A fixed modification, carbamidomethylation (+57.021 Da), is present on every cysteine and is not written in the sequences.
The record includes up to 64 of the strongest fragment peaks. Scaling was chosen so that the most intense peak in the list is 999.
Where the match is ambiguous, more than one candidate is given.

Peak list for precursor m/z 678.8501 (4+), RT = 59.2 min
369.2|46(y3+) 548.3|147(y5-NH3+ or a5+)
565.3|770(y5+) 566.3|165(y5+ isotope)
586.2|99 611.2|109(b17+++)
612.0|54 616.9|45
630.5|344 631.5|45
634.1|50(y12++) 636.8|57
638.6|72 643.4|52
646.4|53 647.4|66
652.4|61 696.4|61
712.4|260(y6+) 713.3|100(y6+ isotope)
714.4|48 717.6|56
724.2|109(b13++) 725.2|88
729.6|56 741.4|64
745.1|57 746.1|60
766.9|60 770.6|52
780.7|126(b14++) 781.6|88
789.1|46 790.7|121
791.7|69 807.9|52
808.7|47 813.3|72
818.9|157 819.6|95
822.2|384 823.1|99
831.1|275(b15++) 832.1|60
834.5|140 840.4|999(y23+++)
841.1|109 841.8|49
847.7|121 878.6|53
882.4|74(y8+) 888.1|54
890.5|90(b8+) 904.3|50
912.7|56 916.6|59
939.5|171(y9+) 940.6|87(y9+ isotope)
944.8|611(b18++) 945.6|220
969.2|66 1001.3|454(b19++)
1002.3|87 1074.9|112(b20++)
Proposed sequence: GHPHM(ox)NSIRIDGDITLGGLFPVHGR
Estimated confidence: 0.98
Also possible: none found
Mass error: -0.1 ppm; Explained intensity: 55%; Cleavages seen: 11 of 24; Residues whose order the peaks leave open: G1-H2, P3-I8, R9-D13, P21-V22, H23-R25

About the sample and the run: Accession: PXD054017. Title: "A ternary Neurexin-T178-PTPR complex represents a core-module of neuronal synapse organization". Species in the dataset: Mus musculus and Rattus norvegicus. Enzyme used for proteolysis: trypsin. Spectra were acquired by CID fragmentation. Low-resolution MS/MS; allow 0.5 m/z on fragment masses.